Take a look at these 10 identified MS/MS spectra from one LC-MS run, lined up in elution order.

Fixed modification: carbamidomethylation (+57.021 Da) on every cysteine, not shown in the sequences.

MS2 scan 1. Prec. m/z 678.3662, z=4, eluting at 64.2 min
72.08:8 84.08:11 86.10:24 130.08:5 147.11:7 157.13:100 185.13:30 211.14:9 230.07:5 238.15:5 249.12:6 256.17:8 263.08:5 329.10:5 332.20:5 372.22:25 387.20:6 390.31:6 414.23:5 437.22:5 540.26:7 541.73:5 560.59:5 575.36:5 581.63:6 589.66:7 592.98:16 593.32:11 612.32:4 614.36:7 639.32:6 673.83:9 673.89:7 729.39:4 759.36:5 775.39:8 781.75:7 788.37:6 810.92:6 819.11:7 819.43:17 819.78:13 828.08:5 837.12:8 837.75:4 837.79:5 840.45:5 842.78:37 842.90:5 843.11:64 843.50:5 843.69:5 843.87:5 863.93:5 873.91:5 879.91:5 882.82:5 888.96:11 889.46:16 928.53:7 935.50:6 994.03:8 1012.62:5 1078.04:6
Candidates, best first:
1. AIAIMSHPIPNTNDSHSVQVILPQK (prob. 0.90)
What each peak is: 72.08 [Imm-V] | 86.10 [Imm-L/I] | 130.08 [y1-NH3] | 147.11 [y1] | 157.13 [a2] | 185.13 [b2] | 211.14 [internal-PI] | 256.17 [b3] | 372.22 [y3] | 592.98 [y16+++] | 819.11 [y22+++] | 840.45 [y15++] | 842.78 [y23+++] | 843.11 [y23+++ isotope] | 888.96 [y16++] | 889.46 [y16++ isotope] | 994.03 [y18++]

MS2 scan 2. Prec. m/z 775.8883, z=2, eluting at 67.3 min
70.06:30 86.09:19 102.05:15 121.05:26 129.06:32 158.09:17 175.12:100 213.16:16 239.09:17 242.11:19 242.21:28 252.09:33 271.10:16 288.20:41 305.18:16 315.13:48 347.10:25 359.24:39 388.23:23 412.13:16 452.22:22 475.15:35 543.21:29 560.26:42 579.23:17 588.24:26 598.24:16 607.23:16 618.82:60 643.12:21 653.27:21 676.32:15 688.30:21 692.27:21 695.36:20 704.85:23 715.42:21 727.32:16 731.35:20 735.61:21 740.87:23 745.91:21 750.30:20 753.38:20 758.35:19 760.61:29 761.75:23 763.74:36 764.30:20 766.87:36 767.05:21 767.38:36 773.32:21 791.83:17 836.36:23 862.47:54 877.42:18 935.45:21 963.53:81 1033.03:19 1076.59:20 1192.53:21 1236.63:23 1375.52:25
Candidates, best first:
1. AGGECLTFDQLALR (prob. 0.99)
What each peak is: 129.06 [b2] | 175.12 [y1] | 288.20 [y2] | 315.13 [b4] | 347.10 [internal-GEC] | 359.24 [y3] | 475.15 [b5] | 588.24 [b6] | 618.82 [y10++] | 715.42 [y6] | 731.35 [y13-H2O++] | 766.87 [precursor-H2O++] | 767.38 [precursor-NH3++] | 836.36 [b8] | 862.47 [y7] | 963.53 [y8] | 1076.59 [y9] | 1192.53 [b11] | 1236.63 [y10]

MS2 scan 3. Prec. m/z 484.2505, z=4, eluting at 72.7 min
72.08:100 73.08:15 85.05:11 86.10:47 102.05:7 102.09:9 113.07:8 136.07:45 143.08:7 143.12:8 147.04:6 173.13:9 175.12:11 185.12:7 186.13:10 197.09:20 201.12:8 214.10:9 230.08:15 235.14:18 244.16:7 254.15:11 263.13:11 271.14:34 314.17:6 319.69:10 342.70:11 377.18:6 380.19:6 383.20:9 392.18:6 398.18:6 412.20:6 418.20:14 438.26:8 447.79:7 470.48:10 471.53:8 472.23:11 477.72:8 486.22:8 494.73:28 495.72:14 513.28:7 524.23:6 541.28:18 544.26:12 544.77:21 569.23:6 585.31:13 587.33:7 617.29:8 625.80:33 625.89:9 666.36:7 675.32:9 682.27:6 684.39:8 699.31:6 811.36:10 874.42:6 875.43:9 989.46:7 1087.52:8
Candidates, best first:
1. LASLAEVYVNDAFGTAHR (prob. 0.90)
2. LASLADLYVNDAFGTAHR (prob. 0.05)
More than one peptide fits the precursor and some of the fragments.
What each peak is for the first candidate: 72.08 [Imm-V] | 86.10 [Imm-L/I] | 136.07 [Imm-Y] | 175.12 [y1] | 201.12 [internal-SL] | 230.08 [internal-ND] | 244.16 [a3] | 254.15 [b3-H2O] | 271.14 [y5++] | 380.19 [y7++] | 383.20 [y3] | 392.18 [internal-EVY] | 438.26 [b5-H2O] | 486.22 [y9-NH3++] | 494.73 [y9++] | 541.28 [y5] | 544.26 [y10++] | 585.31 [b6] | 617.29 [y11-NH3++] | 625.80 [y11++] | 666.36 [b7-H2O] | 675.32 [y12++] | 684.39 [b7] | 874.42 [y8] | 875.43 [y16++] | 1087.52 [y10]

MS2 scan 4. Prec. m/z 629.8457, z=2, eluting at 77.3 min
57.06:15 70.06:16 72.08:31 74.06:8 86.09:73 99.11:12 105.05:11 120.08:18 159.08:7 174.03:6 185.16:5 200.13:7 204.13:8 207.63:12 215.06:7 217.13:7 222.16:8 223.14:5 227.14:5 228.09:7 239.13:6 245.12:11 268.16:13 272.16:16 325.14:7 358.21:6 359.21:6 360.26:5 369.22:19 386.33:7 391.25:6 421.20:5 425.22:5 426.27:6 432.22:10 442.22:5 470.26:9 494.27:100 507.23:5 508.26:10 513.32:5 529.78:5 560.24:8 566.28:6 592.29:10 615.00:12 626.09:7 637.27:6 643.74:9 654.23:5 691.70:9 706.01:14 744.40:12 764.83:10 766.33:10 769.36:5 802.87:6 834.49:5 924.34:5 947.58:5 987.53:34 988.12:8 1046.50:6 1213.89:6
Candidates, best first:
1. TGIPFLPTPMGK (prob. 0.90)
What each peak is: 70.06 [Imm-P] | 74.06 [a1] | 86.09 [Imm-L/I] | 120.08 [Imm-F] | 159.08 [b2] | 204.13 [y2] | 272.16 [b3] | 358.21 [internal-IPF] | 369.22 [b4] | 432.22 [y4] | 494.27 [y9++] | 987.53 [y9]

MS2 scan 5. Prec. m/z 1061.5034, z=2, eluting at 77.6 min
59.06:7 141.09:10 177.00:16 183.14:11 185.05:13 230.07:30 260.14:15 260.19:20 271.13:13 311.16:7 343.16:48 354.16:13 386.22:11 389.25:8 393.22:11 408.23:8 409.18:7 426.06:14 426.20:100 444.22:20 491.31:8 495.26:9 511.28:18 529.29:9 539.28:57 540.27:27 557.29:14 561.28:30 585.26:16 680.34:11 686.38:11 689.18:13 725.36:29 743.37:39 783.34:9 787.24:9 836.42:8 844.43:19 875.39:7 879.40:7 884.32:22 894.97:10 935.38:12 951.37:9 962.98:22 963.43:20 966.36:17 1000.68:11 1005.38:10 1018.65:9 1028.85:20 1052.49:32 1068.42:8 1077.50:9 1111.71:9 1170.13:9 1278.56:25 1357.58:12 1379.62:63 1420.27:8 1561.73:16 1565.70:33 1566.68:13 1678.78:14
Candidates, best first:
1. DNLTLWTSDITDDAGDEIK (prob. 0.99)
What each peak is: 230.07 [b2] | 260.19 [y2] | 343.16 [b3] | 426.20 [b4-H2O] | 529.29 [a5] | 539.28 [b5-H2O] | 540.27 [b5-NH3] | 557.29 [b5] | 561.28 [y5] | 725.36 [b6-H2O] | 743.37 [b6] | 783.34 [y14++] | 844.43 [b7] | 963.43 [y9] | 1052.49 [precursor-H2O++] | 1278.56 [y12] | 1379.62 [y13] | 1561.73 [b14] | 1565.70 [y14] | 1678.78 [y15]

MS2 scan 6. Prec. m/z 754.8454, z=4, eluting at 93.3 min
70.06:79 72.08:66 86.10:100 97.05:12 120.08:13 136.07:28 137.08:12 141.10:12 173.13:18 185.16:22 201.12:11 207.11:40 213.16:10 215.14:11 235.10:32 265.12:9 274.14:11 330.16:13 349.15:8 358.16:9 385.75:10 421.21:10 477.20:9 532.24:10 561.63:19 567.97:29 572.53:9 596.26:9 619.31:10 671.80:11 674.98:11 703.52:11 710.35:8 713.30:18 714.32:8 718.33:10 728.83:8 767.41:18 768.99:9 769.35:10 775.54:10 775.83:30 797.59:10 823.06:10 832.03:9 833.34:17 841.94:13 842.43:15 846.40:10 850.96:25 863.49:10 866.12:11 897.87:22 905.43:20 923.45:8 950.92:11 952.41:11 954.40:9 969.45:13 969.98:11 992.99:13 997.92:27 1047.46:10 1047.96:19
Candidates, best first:
1. SFVSEYPIVSIEDPFDQDDWEHYAK (prob. 0.90)
What each peak is: 70.06 [Imm-P] | 72.08 [Imm-V] | 86.10 [Imm-L/I] | 120.08 [Imm-F] | 136.07 [Imm-Y] | 201.12 [y2-NH3] | 207.11 [a2] | 235.10 [b2] | 358.16 [internal-IED] | 421.21 [b4] | 477.20 [internal-SEYP] | 532.24 [b5-H2O] | 596.26 [y9++] | 713.30 [b6] | 775.83 [y12++] | 823.06 [y20+++] | 833.34 [y13++] | 897.87 [y14++] | 905.43 [b8-H2O] | 923.45 [b8] | 954.40 [y15++] | 997.92 [y16++] | 1047.46 [y17++] | 1047.96 [y17++ isotope]

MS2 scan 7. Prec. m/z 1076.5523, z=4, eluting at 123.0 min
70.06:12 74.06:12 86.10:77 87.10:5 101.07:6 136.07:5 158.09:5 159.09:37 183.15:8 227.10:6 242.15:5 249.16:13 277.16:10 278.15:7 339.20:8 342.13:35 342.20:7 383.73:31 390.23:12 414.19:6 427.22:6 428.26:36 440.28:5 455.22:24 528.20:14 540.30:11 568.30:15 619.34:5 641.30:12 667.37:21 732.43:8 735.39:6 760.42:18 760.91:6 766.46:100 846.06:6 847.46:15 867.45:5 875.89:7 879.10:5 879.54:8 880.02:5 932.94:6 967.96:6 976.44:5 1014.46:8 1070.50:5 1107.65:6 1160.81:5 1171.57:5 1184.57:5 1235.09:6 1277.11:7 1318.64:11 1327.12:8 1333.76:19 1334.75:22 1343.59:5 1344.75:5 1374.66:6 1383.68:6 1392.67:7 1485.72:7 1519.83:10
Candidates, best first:
1. LYIQTLDPADEDKFDFDILDTTTIWPEDLIPLQPVGR (prob. 0.90)
What each peak is: 70.06 [Imm-P] | 74.06 [Imm-T] | 86.10 [Imm-L/I] | 101.07 [Imm-Q] | 136.07 [Imm-Y] | 158.09 [y1-NH3] | 159.09 [Imm-W] | 242.15 [internal-IQ] | 249.16 [a2] | 277.16 [b2] | 339.20 [internal-PLQ] | 342.13 [internal-PED] | 383.73 [y7++] | 390.23 [b3] | 427.22 [internal-TLDP] | 428.26 [y4] | 440.28 [y8++] | 455.22 [internal-PEDL] | 568.30 [internal-PEDLI] | 619.34 [b5] | 667.37 [y12++] | 732.43 [b6] | 760.42 [y13++] | 766.46 [y7] | 847.46 [b7] | 879.54 [y8] | 1070.50 [b18++] | 1107.65 [y10] | 1184.57 [b20++] | 1235.09 [b21++] | 1277.11 [b22-NH3++] | 1327.12 [b23-H2O++] | 1333.76 [y12] | 1334.75 [y12 isotope] | 1374.66 [b12] | 1383.68 [b24-H2O++] | 1392.67 [b24++] | 1485.72 [b25++] | 1519.83 [y13]

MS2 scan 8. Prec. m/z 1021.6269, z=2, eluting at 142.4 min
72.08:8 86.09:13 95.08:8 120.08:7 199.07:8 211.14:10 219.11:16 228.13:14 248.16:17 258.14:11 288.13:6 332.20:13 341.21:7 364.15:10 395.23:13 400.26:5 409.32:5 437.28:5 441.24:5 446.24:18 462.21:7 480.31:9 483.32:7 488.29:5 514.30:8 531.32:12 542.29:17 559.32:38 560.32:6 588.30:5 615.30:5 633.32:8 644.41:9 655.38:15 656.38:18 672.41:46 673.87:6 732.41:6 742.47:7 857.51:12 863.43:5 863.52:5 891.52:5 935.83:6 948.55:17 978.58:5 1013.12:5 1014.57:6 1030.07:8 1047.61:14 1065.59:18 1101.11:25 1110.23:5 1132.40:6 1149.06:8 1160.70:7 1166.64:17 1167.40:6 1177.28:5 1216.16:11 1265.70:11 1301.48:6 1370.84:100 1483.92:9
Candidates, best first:
1. AFLNLIPLLVGNVGLIFTK (prob. 0.99)
What each peak is: 72.08 [Imm-V] | 86.09 [Imm-L/I] | 120.08 [Imm-F] | 219.11 [b2] | 228.13 [internal-LN] | 248.16 [y2] | 332.20 [b3] | 395.23 [y3] | 446.24 [b4] | 488.29 [internal-FLNL] | 531.32 [a5] | 542.29 [b5-NH3] | 559.32 [b5] | 644.41 [a6] | 655.38 [b6-NH3] | 672.41 [b6] | 742.47 [y14++] | 891.52 [y8] | 948.55 [y9] | 1013.12 [precursor-NH3++] | 1047.61 [y10] | 1160.70 [y11] | 1370.84 [y13] | 1483.92 [y14]

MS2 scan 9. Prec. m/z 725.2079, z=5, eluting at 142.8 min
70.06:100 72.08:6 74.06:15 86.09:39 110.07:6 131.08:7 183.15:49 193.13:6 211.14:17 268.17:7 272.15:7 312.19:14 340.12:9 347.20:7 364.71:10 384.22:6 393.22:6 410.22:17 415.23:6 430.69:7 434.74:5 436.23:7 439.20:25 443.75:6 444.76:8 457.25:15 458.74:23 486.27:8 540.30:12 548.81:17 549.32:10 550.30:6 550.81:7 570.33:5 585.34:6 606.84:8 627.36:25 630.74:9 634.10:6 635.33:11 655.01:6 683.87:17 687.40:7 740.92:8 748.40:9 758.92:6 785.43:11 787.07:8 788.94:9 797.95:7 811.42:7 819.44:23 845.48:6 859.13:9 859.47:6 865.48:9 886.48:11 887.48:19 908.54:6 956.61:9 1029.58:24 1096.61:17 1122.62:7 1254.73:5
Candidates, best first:
1. DSHVPVLAPLPIGFAVFMVHLATIPITGTGINPAR (prob. 0.90)
What each peak is: 70.06 [Imm-P] | 72.08 [Imm-V] | 74.06 [Imm-T] | 86.09 [Imm-L/I] | 110.07 [Imm-H] | 211.14 [internal-PL] | 268.17 [internal-PIG] | 312.19 [internal-TIP] | 340.12 [b3] | 364.71 [y7++] | 384.22 [y8-H2O++] | 393.22 [y8++] | 410.22 [b8++] | 415.23 [internal-PIGF] | 434.74 [y9-H2O++] | 439.20 [b4] | 443.75 [y9++] | 457.25 [y4] | 458.74 [b9++] | 486.27 [internal-PIGFA] | 540.30 [y11-NH3++] | 548.81 [y11++] | 570.33 [y5] | 585.34 [internal-PIGFAV] | 627.36 [y6] | 748.40 [b7] | 785.43 [y8] | 819.44 [b8] | 886.48 [y9] | 1029.58 [b10] | 1096.61 [y11]

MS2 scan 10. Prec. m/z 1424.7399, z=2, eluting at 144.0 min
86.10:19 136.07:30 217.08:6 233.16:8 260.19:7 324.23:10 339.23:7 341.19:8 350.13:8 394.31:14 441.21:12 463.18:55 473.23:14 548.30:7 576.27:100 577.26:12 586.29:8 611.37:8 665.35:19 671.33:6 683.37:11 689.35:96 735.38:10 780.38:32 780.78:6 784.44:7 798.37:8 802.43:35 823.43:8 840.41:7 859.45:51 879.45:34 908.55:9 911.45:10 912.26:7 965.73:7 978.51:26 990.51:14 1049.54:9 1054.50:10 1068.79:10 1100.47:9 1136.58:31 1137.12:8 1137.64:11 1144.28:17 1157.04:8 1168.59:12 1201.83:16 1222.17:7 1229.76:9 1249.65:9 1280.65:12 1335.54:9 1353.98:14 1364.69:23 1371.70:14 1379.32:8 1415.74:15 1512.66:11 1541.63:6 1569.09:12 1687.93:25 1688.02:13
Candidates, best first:
1. (+42.01)-AYEGILLGMGNPLLDISAVVDEEFLK (prob. 0.99)
What each peak is: 86.10 [Imm-L/I] | 136.07 [Imm-Y] | 463.18 [b4] | 576.27 [b5] | 665.35 [y5] | 671.33 [b6-H2O] | 689.35 [b6] | 780.38 [y6] | 784.44 [b7-H2O] | 802.43 [b7] | 859.45 [b8] | 879.45 [y7] | 978.51 [y8] | 990.51 [b9] | 1049.54 [y9] | 1136.58 [y10] | 1137.12 [y21++] | 1222.17 [y23++] | 1249.65 [y11] | 1364.69 [y12] | 1371.70 [b13] | 1415.74 [precursor-H2O++] | 1687.93 [y15]

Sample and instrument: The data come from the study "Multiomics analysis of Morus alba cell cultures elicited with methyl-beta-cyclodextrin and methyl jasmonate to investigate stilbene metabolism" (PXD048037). Organism: Morus alba. Experimental condition: material: suspension culture cells; extract: total protein, phenol extraction, tryptic digest; treatment: control (unelicited); time: 24 h. The protein sample was treated with trypsin for digestion. The instrument was 6550 iFunnel Q-TOF LC/MS, and the fragmentation method was CID.